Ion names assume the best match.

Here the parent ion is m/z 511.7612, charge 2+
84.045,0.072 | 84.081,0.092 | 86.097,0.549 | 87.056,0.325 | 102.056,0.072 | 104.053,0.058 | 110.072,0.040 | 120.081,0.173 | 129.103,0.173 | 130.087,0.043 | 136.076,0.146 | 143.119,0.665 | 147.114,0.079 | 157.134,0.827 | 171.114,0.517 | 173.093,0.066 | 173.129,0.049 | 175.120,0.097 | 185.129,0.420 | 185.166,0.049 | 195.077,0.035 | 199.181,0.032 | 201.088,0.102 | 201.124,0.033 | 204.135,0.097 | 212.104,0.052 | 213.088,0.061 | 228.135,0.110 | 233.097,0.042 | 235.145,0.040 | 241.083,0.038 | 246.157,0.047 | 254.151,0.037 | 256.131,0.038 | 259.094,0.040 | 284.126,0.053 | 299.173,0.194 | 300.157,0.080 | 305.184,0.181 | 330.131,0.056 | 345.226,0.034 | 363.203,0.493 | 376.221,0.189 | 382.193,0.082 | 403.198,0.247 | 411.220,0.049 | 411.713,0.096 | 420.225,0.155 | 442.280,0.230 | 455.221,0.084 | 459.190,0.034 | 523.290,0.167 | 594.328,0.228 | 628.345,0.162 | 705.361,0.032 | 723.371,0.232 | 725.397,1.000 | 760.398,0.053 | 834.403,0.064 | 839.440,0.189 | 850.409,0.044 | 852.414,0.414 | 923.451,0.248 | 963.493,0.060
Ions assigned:
147.114	y1
204.135	y2
305.184	y3
376.221	y4
523.290	y5
594.328	y6
723.371	y7
852.414	y8
923.451	y9
171.114	b2
300.157	b3
129.103	y1-H2O
130.087	y1-NH3
705.361	y7-H2O
834.403	y8-H2O
143.119	a2
330.131	int. AEE
84.045	imm. E-H2O
84.081	imm. K-NH3
102.056	imm. E
120.081	imm. F
Potential peptides:
#1 VAEEAFATGK (almost certain)
Matched intensity: 37%; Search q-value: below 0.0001

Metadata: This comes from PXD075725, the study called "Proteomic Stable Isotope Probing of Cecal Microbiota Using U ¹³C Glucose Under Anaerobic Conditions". Sample conditions: organism: mouse cecal microbiota; treatment: 100% U-13C glucose labelling; medium: deoxygenated M9 medium with 0.3 g/L sodium thioglycolate; setting: anaerobic incubation. Proteolysis was carried out with trypsin. Fragment spectra were generated by HCD and measured on Orbitrap Fusion Lumos.